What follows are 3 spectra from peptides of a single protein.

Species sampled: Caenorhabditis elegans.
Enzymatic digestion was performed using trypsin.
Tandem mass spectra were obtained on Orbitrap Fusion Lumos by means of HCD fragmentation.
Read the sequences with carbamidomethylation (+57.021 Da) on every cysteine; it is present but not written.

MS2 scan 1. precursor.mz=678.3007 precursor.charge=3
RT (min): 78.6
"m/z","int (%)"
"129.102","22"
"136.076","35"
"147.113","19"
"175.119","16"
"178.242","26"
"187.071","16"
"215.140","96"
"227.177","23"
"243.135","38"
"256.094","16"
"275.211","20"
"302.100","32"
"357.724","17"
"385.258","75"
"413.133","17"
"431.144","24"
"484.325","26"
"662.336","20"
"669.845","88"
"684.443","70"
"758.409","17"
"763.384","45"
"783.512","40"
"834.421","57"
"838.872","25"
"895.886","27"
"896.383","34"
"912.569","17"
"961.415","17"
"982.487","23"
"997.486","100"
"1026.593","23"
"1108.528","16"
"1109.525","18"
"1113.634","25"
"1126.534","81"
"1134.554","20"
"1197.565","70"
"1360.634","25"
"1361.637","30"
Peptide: LEDGEEYAEYATEEEKK
Match probability: 99%
Assignments:
129.102: y1-H2O
136.076: Y immonium
147.113: y1
187.071: int GE
215.140: a2
243.135: b2
275.211: y2
302.100: int EDG
431.144: int EDGE
662.336: y5
763.384: y6
834.421: y7
895.886: y15^2
896.383: y15^2 13C
997.486: y8
1108.528: y9-H2O
1109.525: y9-H2O 13C
1126.534: y9
1197.565: y10
1360.634: y11
1361.637: y11 13C

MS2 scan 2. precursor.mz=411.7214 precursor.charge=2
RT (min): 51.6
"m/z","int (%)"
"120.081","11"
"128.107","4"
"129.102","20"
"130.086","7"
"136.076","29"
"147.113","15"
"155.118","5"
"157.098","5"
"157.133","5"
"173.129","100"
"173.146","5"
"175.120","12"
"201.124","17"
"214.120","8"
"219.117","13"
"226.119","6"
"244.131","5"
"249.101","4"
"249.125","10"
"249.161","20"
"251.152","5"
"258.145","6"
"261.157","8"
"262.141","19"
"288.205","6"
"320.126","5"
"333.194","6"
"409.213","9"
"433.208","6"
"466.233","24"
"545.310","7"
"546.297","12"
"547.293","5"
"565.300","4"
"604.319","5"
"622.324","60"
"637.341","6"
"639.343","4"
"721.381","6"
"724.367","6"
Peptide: TVGVGFDK
Match probability: 99%
Assignments:
120.081: F immonium
129.102: y1-H2O
130.086: y1-NH3
147.113: y1
157.098: int VG
173.129: a2
201.124: b2
214.120: int GVG
244.131: y2-H2O
258.145: b3
262.141: y2
320.126: int GFD
409.213: y3
466.233: y4
547.293: y5-H2O
565.300: y5
604.319: y6-H2O
622.324: y6
721.381: y7

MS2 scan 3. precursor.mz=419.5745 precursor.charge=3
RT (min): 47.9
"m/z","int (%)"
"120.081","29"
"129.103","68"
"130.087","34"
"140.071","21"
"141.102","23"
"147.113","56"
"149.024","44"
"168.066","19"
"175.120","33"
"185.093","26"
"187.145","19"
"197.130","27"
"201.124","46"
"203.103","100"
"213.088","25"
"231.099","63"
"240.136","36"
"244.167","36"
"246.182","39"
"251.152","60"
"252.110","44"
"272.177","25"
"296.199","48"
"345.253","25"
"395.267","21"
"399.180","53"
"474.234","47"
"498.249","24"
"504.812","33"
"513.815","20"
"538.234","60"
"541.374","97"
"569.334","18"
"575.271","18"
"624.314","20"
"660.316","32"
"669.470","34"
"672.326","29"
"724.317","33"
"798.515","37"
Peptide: TEEVEKPVVVK
Match probability: 99%
Assignments:
129.103: y1-H2O
130.087: y1-NH3
147.113: y1
203.103: a2
213.088: b2-H2O
231.099: b2
246.182: y2
296.199: int PVV
345.253: y3
395.267: int PVVV
504.812: y9-H2O^2
513.815: y9^2
541.374: y5
569.334: y10-H2O^2
669.470: y6
798.515: y7

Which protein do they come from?
Hypoxia up-regulated protein 1 (CELE_T14G8.3, Q22515).

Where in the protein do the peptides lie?
TVGVGFDK (255-262), TEEVEKPVVVK (603-613), LEDGEEYAEYATEEEKK (684-700).

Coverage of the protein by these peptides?
The peptides include 36 of the 921 residues of the protein (4%).